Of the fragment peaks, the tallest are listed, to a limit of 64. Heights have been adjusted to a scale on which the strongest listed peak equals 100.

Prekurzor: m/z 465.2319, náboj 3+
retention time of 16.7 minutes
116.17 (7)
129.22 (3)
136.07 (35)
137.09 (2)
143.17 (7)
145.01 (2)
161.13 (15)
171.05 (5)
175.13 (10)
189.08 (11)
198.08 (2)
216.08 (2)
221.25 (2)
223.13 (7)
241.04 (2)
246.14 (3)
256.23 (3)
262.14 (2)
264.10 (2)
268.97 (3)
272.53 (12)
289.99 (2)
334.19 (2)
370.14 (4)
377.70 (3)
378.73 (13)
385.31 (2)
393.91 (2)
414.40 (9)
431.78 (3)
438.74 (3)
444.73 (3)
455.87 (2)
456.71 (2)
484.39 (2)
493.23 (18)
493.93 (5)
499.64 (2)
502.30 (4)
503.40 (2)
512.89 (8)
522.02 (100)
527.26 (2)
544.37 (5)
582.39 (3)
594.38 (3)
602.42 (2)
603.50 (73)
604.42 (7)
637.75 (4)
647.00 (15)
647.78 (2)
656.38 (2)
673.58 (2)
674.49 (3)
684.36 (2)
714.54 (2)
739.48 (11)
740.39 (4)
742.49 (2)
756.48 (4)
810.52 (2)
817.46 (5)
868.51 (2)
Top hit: TSYGGTAPDNVRR - 99%
Theoretical neutral mass: 1392.6746 Da; Explained intensity: 70%; Protein match: Argininosuccinate lyase (argH, A9W714); Position in protein: 437-449; Observed mass: 1392.674 Da; Residues the ladder does not order: G5-T6, P8-D9, N10-R12
Fragment ions: imm(Y) = 136.07, a2+ = 161.13, b2-H2O+ = 171.05, y1+ = 175.13, b2+ = 189.08, y4++ = 272.53, b3-H2O+ = 334.19, y6++ = 378.73, y7++ = 414.40, y9++ = 493.23, y10++ = 522.02, y4+ = 544.37, y11++ = 603.50, y12++ = 647.00, y6-NH3+ = 739.48, y6-NH3+ isotope = 740.39, y6+ = 756.48

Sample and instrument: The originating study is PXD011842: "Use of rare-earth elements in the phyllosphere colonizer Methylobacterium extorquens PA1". organism=Methylorubrum extorquens PA1. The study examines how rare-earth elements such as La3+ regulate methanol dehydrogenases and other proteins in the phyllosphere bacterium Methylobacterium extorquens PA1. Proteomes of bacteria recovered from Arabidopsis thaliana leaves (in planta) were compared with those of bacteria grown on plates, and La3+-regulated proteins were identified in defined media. Conditions of this sample: strain: PA1; material: bacterial cells. Enzyme used for proteolysis: trypsin. Acquisition details: instrument Orbitrap Fusion, fragmentation HCD. Fragment tolerance: 0.5 m/z.